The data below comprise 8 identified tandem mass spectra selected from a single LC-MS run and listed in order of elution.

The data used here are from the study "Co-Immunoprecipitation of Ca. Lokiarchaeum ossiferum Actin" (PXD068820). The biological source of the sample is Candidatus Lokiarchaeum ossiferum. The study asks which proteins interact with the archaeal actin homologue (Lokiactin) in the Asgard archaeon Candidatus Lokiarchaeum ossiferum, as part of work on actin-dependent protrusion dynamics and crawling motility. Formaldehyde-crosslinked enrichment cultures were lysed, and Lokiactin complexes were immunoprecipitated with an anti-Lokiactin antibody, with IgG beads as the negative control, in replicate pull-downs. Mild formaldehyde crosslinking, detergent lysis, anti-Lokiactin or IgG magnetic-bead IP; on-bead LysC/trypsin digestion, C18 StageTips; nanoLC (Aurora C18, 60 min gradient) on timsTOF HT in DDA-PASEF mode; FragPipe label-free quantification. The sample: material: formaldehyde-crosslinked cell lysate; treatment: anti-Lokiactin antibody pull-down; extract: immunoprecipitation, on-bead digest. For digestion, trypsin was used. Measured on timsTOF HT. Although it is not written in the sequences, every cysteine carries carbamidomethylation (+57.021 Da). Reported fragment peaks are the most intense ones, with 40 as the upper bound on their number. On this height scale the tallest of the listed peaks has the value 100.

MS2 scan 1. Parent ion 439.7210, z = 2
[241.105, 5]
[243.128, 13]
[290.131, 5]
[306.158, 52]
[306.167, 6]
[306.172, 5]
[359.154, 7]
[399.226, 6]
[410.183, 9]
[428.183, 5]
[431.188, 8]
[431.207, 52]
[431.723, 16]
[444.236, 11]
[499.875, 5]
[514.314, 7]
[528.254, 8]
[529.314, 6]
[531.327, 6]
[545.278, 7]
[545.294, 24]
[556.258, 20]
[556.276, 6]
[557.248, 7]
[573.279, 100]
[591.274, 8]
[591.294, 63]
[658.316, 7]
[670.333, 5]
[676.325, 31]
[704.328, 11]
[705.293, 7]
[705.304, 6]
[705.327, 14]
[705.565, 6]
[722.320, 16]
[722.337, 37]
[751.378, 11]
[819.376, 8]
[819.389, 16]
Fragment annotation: 573.279 [b5+], 591.294 [y5+], 431.207 [p-NH3++], 306.158 [y2+], 722.337 [y6+], 676.325 [a6+], 556.258 [b5-NH3+], 704.328 [b6+], 444.236 [b4+], 705.304 [y6-NH3+]
Rank 1: RMVGEMR (95%)
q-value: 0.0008
Protein match: Chromosome partition protein Smc (NEF87_000731, A0ABY6HPH9)
Observed mass: 877.427 Da

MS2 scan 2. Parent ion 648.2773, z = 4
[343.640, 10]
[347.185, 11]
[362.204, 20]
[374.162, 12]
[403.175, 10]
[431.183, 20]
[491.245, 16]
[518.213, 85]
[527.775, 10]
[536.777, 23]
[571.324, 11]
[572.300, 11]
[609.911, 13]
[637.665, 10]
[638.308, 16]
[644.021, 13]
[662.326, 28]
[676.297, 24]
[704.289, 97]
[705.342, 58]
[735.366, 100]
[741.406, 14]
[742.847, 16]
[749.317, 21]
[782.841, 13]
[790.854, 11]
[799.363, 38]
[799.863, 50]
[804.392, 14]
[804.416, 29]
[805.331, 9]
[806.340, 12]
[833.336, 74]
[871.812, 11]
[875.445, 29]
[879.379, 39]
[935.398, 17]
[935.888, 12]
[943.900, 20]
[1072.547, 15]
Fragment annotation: 735.366 [y7+], 704.289 [b6+], 518.213 [b5+], 833.336 [b7+], 799.863 [y15++ 13C], 879.379 [y16++], 799.363 [y15++], 662.326 [y13++], 676.297 [a6+], 536.777 [y10++], 431.183 [b4+], 943.900 [y17++], 362.204 [y4+], 935.398 [y17-NH3++], 638.308 [y6+], 491.245 [y5+], 1072.547 [y10+], 644.021 [p-NH3++++], 374.162 [b3+], 871.812 [b15++], 790.854 [y15-NH3++], 527.775 [y10-H2O++], 343.640 [b6-H2O++]
Rank 1: RGCGSWECNCGGHHSIPFEASGK (99%)
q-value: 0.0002
Protein match: Small ribosomal subunit protein uS5 (rps5, A0ABY6HUR8)
Observed mass: 2589.080 Da

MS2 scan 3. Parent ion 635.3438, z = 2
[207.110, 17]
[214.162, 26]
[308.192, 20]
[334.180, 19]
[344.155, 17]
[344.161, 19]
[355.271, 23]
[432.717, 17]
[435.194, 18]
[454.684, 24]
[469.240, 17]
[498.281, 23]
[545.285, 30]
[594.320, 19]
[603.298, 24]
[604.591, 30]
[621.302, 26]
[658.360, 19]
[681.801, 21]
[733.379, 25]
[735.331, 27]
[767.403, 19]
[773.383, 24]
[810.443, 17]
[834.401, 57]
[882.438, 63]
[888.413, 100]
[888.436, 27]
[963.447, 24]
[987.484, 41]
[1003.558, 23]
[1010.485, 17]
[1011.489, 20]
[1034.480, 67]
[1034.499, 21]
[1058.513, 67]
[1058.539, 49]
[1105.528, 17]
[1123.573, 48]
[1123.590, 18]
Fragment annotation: 882.438 [b8+], 1123.573 [b10+], 1011.489 [b9+ 13C], 767.403 [b7+], 432.717 [b8-H2O++], 1010.485 [b9+]
Rank 1: (pyro)-QRVAEVTDQIK (90%)
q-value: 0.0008
Protein match: Chromosome partition protein Smc (NEF87_002546, A0ABY6HUL0)
Observed mass: 1268.673 Da
Probable co-eluting peptide: YAAEVNMDEVK (2+, m/z 634.80): 735.331 [y6+], 834.401 [y7+], 963.447 [y8+], 1034.480 [y9+]

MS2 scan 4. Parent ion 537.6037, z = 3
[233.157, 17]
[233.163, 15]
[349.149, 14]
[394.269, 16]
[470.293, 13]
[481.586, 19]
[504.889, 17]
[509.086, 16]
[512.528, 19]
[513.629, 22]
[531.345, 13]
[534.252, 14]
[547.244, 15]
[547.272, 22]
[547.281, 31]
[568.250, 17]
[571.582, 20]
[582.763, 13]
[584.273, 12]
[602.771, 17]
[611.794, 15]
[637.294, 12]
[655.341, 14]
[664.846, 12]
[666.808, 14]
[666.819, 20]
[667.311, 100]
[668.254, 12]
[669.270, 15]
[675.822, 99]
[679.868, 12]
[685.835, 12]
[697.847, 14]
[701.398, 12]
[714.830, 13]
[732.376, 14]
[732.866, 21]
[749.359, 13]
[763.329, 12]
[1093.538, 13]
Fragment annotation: 667.311 [y11-NH3++], 675.822 [y11++], 547.272 [y9++], 666.819 [y11-H2O++], 611.794 [y10++], 233.163 [a2+], 1093.538 [y9+]
Rank 1: FIQEHYQNLGAYK (90%)
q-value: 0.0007
Protein match: Uncharacterized protein (NEF87_002645, A0ABY6HS74)
Observed mass: 1609.789 Da

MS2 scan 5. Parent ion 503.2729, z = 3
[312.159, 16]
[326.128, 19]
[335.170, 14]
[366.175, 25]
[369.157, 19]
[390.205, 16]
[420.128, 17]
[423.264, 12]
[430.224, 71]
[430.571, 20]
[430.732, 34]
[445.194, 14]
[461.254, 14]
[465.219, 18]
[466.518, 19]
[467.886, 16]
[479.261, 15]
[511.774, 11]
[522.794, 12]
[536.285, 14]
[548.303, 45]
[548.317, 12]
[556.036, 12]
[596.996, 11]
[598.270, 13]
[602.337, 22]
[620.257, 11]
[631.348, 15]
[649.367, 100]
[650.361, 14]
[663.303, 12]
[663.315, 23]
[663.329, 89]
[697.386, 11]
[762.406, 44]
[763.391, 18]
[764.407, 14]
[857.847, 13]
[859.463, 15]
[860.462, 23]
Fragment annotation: 649.367 [b6+], 663.329 [y6+], 430.224 [y8++], 548.303 [y5+], 762.406 [y7+], 366.175 [b3+], 479.261 [b4+], 631.348 [b6-H2O+], 859.463 [y8+], 536.285 [b5+], 461.254 [b4-H2O+]
Rank 1: VHELGIPVDSSVQK (99%)
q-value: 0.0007
Protein match: Actin, cytoplasmic 2 (NEF87_000411, A0ABY6HKS1)
Observed mass: 1506.797 Da

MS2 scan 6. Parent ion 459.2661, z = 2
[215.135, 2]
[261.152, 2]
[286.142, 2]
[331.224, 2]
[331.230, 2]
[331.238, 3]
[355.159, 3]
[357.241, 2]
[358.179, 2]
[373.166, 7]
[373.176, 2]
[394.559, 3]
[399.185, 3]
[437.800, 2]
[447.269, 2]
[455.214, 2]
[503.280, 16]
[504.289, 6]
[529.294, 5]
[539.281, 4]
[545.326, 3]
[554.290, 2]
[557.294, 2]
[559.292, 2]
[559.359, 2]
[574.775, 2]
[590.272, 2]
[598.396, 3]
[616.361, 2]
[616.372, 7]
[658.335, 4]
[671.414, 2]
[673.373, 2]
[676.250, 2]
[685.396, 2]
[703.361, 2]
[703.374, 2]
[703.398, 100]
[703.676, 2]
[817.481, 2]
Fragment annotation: 703.398 [y7+], 503.280 [y5+], 373.166 [internal SIGD], 331.230 [y3+], 215.135 [b2+], 616.361 [y6+], 685.396 [y7-H2O+]
Rank 1: TISIGDLAK (90%)
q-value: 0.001
Protein match: PCI domain-containing protein (NEF87_003698, A0ABY6HV68)
Observed mass: 916.518 Da

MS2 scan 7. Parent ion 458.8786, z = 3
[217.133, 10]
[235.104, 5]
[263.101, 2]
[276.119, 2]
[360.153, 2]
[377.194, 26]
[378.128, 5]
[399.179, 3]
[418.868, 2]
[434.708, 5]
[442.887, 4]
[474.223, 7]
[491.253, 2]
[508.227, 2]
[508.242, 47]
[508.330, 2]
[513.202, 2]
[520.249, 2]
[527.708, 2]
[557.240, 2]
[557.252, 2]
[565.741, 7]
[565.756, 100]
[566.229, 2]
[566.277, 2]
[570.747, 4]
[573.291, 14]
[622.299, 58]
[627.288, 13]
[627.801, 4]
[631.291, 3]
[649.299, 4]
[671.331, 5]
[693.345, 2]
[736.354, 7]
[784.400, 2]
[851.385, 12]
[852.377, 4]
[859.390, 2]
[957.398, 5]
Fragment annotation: 565.756 [y8++], 622.299 [y9++], 508.242 [y7++], 377.194 [y5++], 573.291 [y4-NH3+], 851.385 [y6-NH3+], 217.133 [a2+], 474.223 [y3-NH3+], 736.354 [y5-NH3+], 434.708 [y6++], 378.128 [internal DFD], 360.153 [b3+], 557.240 [y8-NH3++], 491.253 [y3+], 263.101 [internal DF]
Rank 1: MIDFDYVCRR (99%)
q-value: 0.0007
Protein match: ATP citrate synthase (NEF87_000072, A0ABY6HJT3)
Observed mass: 1373.614 Da

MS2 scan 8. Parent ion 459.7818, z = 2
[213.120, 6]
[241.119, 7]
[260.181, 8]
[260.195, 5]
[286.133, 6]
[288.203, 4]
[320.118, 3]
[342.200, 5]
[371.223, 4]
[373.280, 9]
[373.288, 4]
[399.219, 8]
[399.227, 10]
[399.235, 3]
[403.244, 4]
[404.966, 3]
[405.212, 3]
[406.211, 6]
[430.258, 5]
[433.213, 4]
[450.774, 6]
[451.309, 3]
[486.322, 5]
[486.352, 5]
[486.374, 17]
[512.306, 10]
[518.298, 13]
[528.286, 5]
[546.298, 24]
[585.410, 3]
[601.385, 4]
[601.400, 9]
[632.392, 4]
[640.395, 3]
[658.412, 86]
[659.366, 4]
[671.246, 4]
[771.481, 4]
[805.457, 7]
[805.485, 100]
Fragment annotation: 805.485 [y7+], 658.412 [y6+], 546.298 [b5+], 486.374 [y4+], 518.298 [a5+], 373.280 [y3+], 450.774 [p-H2O++], 342.200 [internal DLI], 528.286 [b5-H2O+], 260.195 [y2+], 659.366 [b6+], 403.244 [y7++], 433.213 [b4+], 601.385 [y5+], 405.212 [a4+], 640.395 [y6-H2O+]
Rank 1: IFGDLILK (99%)
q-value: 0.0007
Protein match: Uncharacterized protein (NEF87_003775, A0ABY6HVG4)
Observed mass: 917.549 Da